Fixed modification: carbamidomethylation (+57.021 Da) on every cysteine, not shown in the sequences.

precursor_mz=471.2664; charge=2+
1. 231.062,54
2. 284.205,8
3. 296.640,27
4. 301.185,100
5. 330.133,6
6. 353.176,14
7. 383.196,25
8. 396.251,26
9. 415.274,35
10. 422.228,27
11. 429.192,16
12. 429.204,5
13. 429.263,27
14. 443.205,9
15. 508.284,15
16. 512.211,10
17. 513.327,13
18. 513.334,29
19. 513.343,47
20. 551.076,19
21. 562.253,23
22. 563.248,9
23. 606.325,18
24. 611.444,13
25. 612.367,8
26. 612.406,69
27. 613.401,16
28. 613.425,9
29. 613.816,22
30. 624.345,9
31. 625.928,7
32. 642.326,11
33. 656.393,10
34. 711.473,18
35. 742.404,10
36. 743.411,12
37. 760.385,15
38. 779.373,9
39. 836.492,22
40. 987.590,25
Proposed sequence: DDVVVIPGK [confident]
Explained intensity: 35%; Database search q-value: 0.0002; From protein: 50S ribosomal protein L18e (NEF87_004043, A0ABY6HW51); Position in protein: 57-65; Taxon: Candidatus Lokiarchaeum; Measured neutral mass: 940.518 Da
Peaks accounted for: [(301.185, "y3 +PGK"), (513.343, "y5 +VI"), (612.406, "y6 +V"), (711.473, "y7 +V"), (231.062, "b2 +DD"), (330.133, "b3 +V"), (429.204, "b4 +V")]

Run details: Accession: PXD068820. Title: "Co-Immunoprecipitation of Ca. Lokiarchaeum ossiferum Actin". The sample was sourced from Candidatus Lokiarchaeum ossiferum. Experimental condition: material: formaldehyde-crosslinked cell lysate; treatment: anti-Lokiactin antibody pull-down; extract: immunoprecipitation, on-bead digest. The digest was prepared with trypsin. The spectra were recorded on timsTOF HT.